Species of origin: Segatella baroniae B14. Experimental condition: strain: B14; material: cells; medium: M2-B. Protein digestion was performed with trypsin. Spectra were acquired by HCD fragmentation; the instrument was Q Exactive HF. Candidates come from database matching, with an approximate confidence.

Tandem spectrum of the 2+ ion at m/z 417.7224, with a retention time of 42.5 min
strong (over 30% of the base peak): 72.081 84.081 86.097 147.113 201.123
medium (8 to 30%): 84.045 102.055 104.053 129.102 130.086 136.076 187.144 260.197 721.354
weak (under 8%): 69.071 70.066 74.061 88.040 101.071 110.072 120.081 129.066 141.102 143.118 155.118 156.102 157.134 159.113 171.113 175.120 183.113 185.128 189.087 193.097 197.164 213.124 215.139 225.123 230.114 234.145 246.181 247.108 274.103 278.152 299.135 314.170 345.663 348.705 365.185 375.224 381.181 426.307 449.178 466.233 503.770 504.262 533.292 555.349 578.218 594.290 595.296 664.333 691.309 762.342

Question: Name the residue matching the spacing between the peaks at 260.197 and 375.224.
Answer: That is a gap of 115.027, so it matches aspartate (D) (residue mass 115.027).

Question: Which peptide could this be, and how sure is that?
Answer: IGMGTDLK
Estimated confidence: 99%

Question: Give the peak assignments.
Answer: 74.061 imm T; 84.081 imm K-NH3; 86.097 imm L/I; 88.040 imm D; 104.053 imm M; 129.102 y1-H2O; 130.086 y1-NH3; 143.118 a2; 147.113 y1; 171.113 b2; 260.197 y2; 274.103 internal-GTD; 375.224 y3; 533.292 y5; 664.333 y6; 721.354 y7